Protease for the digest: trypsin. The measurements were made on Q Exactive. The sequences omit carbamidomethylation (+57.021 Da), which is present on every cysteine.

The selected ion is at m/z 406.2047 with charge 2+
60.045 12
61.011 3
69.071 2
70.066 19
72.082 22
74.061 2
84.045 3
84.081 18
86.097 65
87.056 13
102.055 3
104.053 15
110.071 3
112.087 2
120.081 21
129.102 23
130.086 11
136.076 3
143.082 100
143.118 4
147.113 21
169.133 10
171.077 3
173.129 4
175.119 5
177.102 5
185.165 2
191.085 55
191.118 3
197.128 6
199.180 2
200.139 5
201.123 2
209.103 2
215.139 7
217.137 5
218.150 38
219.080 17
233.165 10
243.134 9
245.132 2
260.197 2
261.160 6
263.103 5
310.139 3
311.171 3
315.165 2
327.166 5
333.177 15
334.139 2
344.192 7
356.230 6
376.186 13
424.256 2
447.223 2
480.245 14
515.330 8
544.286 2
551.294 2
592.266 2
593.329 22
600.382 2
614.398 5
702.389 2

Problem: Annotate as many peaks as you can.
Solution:
60.045 → a1
84.081 → imm K-NH3
86.097 → imm L/I
104.053 → imm M
120.081 → imm F
129.102 → y1-H2O
130.086 → y1-NH3
147.113 → y1
191.085 → a2
200.139 → y2-H2O
201.123 → y2-NH3
217.137 → internal ML-CO
218.150 → y2
219.080 → b2
233.165 → internal LF-CO
245.132 → internal ML
261.160 → internal LF
263.103 → internal FD
315.165 → y3-H2O
333.177 → y3
334.139 → internal FDA
376.186 → internal LFD
447.223 → internal LFDA
480.245 → y4
593.329 → y5

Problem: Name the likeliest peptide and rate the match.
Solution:
1. SMLFDAK (confidence 99%)